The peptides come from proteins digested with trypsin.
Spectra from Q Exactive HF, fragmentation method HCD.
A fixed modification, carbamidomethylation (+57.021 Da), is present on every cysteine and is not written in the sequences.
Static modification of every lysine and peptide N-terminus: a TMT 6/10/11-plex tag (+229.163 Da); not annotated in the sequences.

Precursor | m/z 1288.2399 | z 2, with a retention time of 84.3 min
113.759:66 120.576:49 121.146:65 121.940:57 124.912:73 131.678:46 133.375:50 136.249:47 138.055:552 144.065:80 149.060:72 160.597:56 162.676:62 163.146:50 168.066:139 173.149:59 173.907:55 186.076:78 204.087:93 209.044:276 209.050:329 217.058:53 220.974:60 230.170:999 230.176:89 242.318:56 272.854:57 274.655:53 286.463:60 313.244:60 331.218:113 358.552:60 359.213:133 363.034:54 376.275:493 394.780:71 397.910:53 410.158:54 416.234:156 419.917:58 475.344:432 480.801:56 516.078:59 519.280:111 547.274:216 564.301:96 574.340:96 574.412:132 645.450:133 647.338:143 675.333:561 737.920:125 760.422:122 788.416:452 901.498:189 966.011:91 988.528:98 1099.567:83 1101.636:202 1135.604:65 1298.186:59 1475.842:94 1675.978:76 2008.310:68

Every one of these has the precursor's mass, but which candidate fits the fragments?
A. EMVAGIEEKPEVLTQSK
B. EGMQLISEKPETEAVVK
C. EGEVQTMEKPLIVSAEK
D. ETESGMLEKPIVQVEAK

Candidate B.

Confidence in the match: 0.99
Fragment matches:
230.170 → tag ion
331.218 → a1
359.213 → b1
376.275 → y1
416.234 → b2
475.344 → y2
519.280 → a3
547.274 → b3
574.340 → int SEK
574.412 → y3
645.450 → y4
647.338 → a4
675.333 → b4
737.920 → b9(2+)
760.422 → a5
788.416 → b5
901.498 → b6
966.011 → b13(2+)
988.528 → b7
1099.567 → b8-18
1101.636 → y8